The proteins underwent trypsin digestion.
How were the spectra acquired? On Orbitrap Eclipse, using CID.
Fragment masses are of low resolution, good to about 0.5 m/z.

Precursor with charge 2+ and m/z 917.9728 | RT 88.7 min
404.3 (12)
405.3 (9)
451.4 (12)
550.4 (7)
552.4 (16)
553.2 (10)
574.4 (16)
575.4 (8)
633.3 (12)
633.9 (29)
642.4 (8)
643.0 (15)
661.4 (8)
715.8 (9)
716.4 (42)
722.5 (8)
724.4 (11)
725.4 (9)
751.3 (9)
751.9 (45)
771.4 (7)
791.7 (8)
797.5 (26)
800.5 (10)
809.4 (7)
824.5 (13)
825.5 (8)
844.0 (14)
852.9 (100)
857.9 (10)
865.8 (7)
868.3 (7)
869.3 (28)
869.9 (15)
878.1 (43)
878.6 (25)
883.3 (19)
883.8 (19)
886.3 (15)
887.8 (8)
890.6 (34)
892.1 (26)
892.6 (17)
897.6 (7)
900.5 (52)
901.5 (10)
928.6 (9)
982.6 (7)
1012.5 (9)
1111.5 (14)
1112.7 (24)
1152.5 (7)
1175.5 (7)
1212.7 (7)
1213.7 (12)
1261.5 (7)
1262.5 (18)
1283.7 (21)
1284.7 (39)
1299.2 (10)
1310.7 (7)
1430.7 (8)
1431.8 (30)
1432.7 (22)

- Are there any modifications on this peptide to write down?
  Modified: yes (a TMTpro tag on the N-terminus).

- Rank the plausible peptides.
  #1 (tmtpro)-VAVSYGTETAFADSL (very high, 99%)

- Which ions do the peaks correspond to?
  404.3 -> b1 | 552.4 -> y5 | 574.4 -> b3 | 575.4 -> b3 M+1 | 633.3 -> a4 | 661.4 -> b4 | 724.4 -> y7 | 824.5 -> b5 | 825.5 -> b5 M+1 | 982.6 -> b7 | 1111.5 -> b8 | 1212.7 -> b9 | 1261.5 -> y12 | 1283.7 -> b10 | 1430.7 -> b11 | 1431.8 -> y14 | 1432.7 -> y14 M+1

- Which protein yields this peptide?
  UPF0182 protein KY5_5326 (KY5_5326, A0A291QFT9), residues 858 to 872.

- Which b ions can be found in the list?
  b1, b3, b4, b5, b7, b8, b9, b10 and b11.

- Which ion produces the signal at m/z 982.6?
  m/z 982.6 is labelled b7, which refers to the first 7 residues (VAVSYGT), charge 1+.